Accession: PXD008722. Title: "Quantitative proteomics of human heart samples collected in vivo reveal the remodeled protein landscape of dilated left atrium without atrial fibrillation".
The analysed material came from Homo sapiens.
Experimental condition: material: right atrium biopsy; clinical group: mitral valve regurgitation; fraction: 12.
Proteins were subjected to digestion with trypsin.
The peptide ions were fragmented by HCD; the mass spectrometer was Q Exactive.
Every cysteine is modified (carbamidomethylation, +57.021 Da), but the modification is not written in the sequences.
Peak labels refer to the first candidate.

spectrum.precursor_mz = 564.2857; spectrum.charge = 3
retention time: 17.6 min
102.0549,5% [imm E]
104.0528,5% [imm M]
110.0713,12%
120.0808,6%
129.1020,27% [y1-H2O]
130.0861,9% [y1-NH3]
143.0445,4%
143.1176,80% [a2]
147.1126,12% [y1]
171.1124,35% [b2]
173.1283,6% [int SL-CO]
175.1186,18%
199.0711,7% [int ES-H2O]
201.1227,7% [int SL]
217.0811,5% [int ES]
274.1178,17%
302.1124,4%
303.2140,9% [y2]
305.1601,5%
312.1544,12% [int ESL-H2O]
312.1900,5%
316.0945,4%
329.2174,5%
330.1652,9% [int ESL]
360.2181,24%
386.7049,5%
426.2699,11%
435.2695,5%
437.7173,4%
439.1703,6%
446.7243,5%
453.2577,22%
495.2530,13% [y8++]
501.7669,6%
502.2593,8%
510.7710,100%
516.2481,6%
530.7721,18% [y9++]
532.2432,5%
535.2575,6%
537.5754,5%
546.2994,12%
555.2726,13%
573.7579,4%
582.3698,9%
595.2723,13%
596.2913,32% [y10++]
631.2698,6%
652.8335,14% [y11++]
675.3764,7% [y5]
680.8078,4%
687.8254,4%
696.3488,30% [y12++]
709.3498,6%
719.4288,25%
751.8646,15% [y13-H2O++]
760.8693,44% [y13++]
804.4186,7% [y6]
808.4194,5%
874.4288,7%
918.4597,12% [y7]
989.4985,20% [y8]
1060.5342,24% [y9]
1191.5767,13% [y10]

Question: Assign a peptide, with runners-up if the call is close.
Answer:
  AVESLMAANEEKDRK: 99%